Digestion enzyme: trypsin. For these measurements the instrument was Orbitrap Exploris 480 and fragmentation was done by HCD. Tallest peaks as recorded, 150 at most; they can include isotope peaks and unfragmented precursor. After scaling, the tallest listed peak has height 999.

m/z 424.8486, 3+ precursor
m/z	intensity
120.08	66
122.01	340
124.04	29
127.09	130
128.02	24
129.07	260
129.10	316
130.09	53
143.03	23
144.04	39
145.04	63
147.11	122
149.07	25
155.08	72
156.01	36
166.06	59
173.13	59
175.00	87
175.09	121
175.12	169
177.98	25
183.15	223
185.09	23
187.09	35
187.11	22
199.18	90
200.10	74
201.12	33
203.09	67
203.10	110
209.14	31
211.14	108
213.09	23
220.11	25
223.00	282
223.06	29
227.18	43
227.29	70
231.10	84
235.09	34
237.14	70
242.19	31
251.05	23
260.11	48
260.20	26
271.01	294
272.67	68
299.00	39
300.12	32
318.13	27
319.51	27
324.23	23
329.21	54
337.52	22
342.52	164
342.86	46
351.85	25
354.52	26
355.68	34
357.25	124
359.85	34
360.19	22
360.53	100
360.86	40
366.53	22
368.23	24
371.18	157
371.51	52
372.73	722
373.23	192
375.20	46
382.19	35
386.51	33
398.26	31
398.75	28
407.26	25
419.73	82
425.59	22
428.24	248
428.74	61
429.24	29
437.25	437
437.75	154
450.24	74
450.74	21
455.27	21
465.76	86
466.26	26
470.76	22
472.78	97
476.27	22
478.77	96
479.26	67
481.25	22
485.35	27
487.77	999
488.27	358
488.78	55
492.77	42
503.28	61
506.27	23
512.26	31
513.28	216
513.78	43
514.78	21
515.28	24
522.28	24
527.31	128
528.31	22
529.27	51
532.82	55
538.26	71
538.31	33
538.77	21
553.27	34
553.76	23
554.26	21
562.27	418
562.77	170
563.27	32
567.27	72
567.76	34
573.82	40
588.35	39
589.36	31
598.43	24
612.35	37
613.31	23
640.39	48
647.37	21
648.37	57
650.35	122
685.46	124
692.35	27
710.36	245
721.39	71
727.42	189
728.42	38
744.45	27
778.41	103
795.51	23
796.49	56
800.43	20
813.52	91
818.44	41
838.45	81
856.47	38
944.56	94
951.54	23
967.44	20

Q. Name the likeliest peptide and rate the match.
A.
1) C[Methylthio]C[Methylthio]TESLVNRR (99%)

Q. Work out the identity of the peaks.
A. y1 +R 175.12, y4^2+ +VNR 272.67, y5^2+ +L 329.21, y6 +S 744.45, y6^2+ 372.73, y7^2+ +E 437.25, y8^2+ +T 487.77, y9^2+ +C[Methylthio] 562.27, b2 +C[Methylthio]C[Methylthio] 299.00, y4-NH3 527.31, y5-NH3 640.39, y6-NH3 727.42, y7-NH3 856.47, y8-H2O^2+ 478.77, y8-NH3^2+ 479.26, y9-H2O^2+ 553.27, a1 122.01, a2 271.01, internal SL-CO 173.13, internal SL 201.12, internal TE-CO 203.10, internal TE-H2O 213.09, internal C[Methylthio]T-CO 223.06, internal TE 231.10, internal C[Methylthio]T 251.05, internal TES-H2O 300.12, internal TES 318.13, y6^2+ M+1 373.23, y7^2+ M+1 437.75, y8^2+ M+1 488.27, y8^2+ M+2 488.78, y4-NH3 M+1 528.31, y9-H2O^2+ M+1 553.76, y9-H2O^2+ M+2 554.26, y9^2+ M+1 562.77, y9^2+ M+2 563.27, y6-NH3 M+1 728.42